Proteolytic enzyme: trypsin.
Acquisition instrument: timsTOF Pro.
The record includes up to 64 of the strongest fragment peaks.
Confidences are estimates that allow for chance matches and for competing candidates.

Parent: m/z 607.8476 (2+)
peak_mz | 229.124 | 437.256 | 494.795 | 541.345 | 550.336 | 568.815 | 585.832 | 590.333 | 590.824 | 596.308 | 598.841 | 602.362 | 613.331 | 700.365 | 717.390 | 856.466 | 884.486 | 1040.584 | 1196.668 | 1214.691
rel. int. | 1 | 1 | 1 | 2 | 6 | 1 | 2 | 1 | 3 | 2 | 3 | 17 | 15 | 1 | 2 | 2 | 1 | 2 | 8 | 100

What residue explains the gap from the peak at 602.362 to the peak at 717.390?
The separation is 115.028, consistent with aspartate (D) at residue mass 115.027.

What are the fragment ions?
{"y5": 602.362, "y6": 717.390, "y7^2": 437.256, "y9^2": 550.336, "b5": 613.331, "b9": 1040.584, "y6-NH3": 700.365, "y7-NH3": 856.466, "b5-NH3": 596.308, "precursor-H2O^2": 598.841, "precursor": 1214.691}

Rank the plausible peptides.
DLLRDPTTKR [0.99]

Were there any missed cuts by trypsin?
2 missed, following R4 and K9.